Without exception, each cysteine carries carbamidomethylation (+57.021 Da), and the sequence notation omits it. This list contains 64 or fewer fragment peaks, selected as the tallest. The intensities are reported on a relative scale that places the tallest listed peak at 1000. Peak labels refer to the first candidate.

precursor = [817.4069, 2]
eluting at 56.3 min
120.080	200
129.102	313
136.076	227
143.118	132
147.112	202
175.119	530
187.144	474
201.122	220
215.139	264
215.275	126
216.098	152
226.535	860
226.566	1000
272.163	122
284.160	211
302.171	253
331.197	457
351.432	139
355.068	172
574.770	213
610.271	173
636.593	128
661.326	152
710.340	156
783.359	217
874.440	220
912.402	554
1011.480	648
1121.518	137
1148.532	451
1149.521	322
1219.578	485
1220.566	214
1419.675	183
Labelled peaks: {"175.119": "y1 +R", "783.359": "y6", "912.402": "y7 +E", "1011.480": "y8 +V", "1148.532": "y9 +H", "574.770": "y9++", "1219.578": "y10 +A", "1419.675": "y12 +SI", "710.340": "y12++", "215.139": "b2 +TI", "302.171": "b3 +S", "284.160": "b3-H2O", "187.144": "a2", "201.122": "IS internal", "136.076": "imm(Y)"}
Assignment: TISIAHVEYQTESR
Match probability: 90%
PTMs: none
Molecular formula: C70H112N20O25
Monoisotopic mass: 1632.8107 Da
Precursor mass error: -7.0 ppm
Intensity explained: 49%
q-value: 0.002
Cleavage: one end was not made by the enzyme
Residues whose order the peaks leave open: T1-I2, Y9-S13

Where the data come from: Sample details: material: tomb wall material. Peptides were generated by digestion with trypsin. Instrument | Orbitrap Exploris 480.